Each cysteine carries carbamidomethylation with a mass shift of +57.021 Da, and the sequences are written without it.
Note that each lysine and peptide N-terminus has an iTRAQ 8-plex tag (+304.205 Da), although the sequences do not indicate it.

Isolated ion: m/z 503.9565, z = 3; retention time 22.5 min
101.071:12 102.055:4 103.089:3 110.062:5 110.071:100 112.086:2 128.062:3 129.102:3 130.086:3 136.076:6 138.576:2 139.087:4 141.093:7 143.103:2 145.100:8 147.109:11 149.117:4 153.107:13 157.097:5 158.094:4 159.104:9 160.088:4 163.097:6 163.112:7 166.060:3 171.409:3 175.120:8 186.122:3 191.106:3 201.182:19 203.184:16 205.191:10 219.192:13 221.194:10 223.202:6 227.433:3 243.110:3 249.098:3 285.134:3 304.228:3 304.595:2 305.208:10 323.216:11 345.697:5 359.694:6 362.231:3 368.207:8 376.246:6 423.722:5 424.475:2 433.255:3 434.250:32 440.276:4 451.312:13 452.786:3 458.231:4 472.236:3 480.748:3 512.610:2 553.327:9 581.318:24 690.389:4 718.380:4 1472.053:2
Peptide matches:
1. EFHQNVK 95%
Modifications: only the fixed ones; Chemical formula: C54[13C]14H108N18[15N]2O18; Monoisotopic mass: 1508.8561 Da; Share of listed intensity explained: 46%; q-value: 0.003; Order taken from the database: none
Marked peaks:
- imm Q, 101.071
- imm E, 102.055
- imm H, 110.071
- int. FH, 285.134
- whole tag, 305.208
- b3 2+, 359.694
- b4 2+, 423.722
- b1, 434.250
- y1, 451.312
- b5-NH3 2+, 472.236
- b5 2+, 480.748
- a2, 553.327
- b2, 581.318
- a3, 690.389
- b3, 718.380

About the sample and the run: The origin of the sample is Capra hircus. Sample conditions: strain: Anhui white goat; material: ovary; itraq mix: prepubertal and pubertal ovaries. Digestion protease: trypsin. Instrument of acquisition: Q Exactive HF.